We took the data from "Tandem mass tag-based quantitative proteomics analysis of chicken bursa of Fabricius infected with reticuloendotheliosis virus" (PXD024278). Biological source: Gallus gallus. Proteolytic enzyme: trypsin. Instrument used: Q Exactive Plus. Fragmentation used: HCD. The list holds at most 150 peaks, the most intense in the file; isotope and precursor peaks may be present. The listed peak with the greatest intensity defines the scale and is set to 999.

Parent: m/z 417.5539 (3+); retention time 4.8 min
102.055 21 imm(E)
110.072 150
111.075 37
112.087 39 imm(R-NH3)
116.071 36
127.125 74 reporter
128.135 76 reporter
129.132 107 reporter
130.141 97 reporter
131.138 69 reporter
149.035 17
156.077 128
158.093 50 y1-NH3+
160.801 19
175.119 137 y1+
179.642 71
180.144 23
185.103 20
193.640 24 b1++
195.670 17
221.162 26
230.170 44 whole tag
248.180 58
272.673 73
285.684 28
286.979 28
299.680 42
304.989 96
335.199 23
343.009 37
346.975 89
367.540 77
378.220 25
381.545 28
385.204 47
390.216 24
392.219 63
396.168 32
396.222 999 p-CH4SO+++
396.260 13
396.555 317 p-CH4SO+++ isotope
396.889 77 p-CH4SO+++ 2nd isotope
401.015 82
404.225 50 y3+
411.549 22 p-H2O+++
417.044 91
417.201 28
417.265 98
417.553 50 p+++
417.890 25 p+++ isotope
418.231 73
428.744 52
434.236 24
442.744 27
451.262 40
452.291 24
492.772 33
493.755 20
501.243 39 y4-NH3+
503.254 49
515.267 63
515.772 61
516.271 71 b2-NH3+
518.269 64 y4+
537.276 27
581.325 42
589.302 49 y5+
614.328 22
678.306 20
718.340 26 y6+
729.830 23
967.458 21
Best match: [+229.1629]-RM[+15.9949]EANTQR [0.99]
Formula: C46[13C]4H88N17[15N]O17S; Theoretical neutral mass: 1249.6400 Da; Backbone bonds with an ion: 6 of 7; Protein match: Ribosomal protein S6 kinase alpha-5 (RPS6KA5, Q5F3L1); Residues: 450-457; Observed mass: 1249.640 Da